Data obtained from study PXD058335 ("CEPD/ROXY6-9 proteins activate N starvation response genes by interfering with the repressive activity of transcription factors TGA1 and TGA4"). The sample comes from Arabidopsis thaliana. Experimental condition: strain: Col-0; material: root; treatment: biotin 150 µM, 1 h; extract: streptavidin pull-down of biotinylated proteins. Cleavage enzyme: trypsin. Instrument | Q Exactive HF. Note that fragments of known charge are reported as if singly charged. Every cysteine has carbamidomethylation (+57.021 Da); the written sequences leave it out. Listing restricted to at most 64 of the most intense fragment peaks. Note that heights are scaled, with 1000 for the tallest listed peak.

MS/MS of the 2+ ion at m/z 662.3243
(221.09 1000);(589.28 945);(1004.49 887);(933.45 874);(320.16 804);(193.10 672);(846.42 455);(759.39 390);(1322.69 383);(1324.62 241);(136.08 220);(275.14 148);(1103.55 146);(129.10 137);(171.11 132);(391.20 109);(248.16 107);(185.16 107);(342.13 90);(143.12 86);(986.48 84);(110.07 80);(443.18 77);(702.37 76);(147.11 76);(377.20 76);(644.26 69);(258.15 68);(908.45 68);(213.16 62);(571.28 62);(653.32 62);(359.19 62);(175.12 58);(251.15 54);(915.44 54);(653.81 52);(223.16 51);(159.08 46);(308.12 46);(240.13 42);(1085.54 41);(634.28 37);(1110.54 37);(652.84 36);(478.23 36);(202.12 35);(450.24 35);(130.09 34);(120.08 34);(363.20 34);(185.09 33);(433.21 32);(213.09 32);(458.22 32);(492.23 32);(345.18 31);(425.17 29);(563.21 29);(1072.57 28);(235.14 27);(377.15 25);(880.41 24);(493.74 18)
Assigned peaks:
* 221.09 = b2
* 589.28 = y5
* 1004.49 = y10
* 933.45 = y9
* 320.16 = b3
* 193.10 = a2
* 846.42 = y8
* 759.39 = y7
* 136.08 = Y immonium
* 1103.55 = y11
* 129.10 = y1-H2O
* 171.11 = int(VA)
* 391.20 = b4
* 248.16 = y2
* 342.13 = int(PDE)
* 143.12 = int(VA-CO)
* 986.48 = y10-H2O
* 443.18 = int(PDET)
* 702.37 = y6
* 147.11 = y1
* 377.20 = y3
* 258.15 = int(VAS)
* 571.28 = y5-H2O
* 653.32 = parent-H2O 2+
* 359.19 = y3-H2O
* 915.44 = y9-H2O
* 653.81 = parent-NH3 2+
* 159.08 = int(AS)
* 240.13 = int(VAS-H2O)
* 1085.54 = y11-H2O
* 478.23 = b5
* 450.24 = a5
* 130.09 = y1-NH3
* 363.20 = a4
* 185.09 = int(PD-CO)
* 213.09 = int(PD)
* 458.22 = y9-H2O 2+
* 492.23 = y4
* 345.18 = int(VASS)
* 493.74 = y10-H2O 2+
What it could be: {"GYVASSGLPDETK": "99%"}
Mods: none
Theoretical neutral mass: 1322.6354 Da
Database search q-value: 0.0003
Neutral mass: 1322.634 Da